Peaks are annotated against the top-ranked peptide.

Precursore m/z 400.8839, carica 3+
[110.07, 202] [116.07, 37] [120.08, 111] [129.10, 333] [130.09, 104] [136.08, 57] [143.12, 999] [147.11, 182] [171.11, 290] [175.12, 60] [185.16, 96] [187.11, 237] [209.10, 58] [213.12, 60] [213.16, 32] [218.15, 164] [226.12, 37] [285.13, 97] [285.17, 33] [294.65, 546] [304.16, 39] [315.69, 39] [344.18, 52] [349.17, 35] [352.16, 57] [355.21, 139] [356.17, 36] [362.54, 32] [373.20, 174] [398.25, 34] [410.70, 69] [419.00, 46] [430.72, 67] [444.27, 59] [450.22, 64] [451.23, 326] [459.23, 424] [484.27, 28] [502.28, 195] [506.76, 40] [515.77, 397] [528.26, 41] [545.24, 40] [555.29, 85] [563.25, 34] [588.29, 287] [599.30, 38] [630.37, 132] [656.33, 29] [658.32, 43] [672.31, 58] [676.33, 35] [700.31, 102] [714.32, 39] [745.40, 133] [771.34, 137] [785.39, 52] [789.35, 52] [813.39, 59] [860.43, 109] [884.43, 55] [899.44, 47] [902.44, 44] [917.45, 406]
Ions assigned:
* 110.07 = imm H
* 120.08 = imm F
* 129.10 = y1-H2O+
* 130.09 = y1-NH3+
* 143.12 = a2+
* 147.11 = y1+
* 171.11 = b2+
* 185.16 = internal VL-CO
* 209.10 = internal HA
* 213.16 = internal VL
* 218.15 = y2+
* 285.13 = internal FH
* 315.69 = y5++
* 344.18 = y9+++
* 355.21 = y3+
* 356.17 = internal FHA
* 373.20 = y6++
* 430.72 = y7++
* 450.22 = y8-H2O++
* 459.23 = y8++
* 484.27 = y4-H2O+
* 502.28 = y4+
* 506.76 = y9-H2O++
* 515.77 = y9++
* 528.26 = internal DKFH
* 630.37 = y5+
* 745.40 = y6+
* 860.43 = y7+
* 899.44 = y8-H2O+
* 917.45 = y8+
Suggested sequence: AVLGDDKFHAK [very strong, 99%]
Mods: none
Calculated mass: 1199.6299 Da
Precursor mass error: -0.0 ppm
Explained intensity: 64%
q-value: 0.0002
Species: Homo sapiens
Precursor neutral mass: 1199.630 Da

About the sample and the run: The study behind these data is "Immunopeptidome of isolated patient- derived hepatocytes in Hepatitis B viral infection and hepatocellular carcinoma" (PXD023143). Species of origin: Homo sapiens. Conditions of this sample: extract: HLA-I bound peptides (immunoprecipitation). Take into account that no protease digestion was applied to these peptides. The measurements used Orbitrap Fusion Lumos as the mass spectrometer and HCD for fragmentation.